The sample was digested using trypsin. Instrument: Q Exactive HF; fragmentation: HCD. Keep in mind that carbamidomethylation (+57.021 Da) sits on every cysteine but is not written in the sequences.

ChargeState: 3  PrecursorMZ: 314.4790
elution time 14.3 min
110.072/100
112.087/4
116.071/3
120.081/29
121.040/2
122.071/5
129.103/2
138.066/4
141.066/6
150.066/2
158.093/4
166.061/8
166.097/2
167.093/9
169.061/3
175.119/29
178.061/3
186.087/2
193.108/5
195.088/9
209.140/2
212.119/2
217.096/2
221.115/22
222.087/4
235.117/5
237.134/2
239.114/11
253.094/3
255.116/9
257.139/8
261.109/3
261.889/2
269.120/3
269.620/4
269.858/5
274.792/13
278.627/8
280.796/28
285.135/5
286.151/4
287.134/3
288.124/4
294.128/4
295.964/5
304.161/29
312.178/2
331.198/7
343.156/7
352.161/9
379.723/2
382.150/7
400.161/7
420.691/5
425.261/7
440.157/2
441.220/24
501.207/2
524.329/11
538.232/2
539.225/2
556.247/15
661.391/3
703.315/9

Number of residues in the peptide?
It has 7 residues.

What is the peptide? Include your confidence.
THFDHER - 0.99

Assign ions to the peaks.
  175.119 y1 +R
  304.161 y2 +E
  441.220 y3 +H
  221.115 y3++
  556.247 y4 +D
  278.627 y4++
  186.087 y4+++
  703.315 y5 +F
  352.161 y5++
  420.691 y6++ +H
  280.796 y6+++
  239.114 b2 +TH
  501.207 b4 +FD
  158.093 y1-NH3
  286.151 y2-H2O
  287.134 y2-NH3
  538.232 y4-H2O
  539.225 y4-NH3
  269.620 y4-H2O++
  343.156 y5-H2O++
  253.094 internal DH
  257.139 internal HF-CO
  285.135 internal HF
  400.161 internal HFD
  110.072 Imm-H
  112.087 Imm-R-NH3
  120.081 Imm-F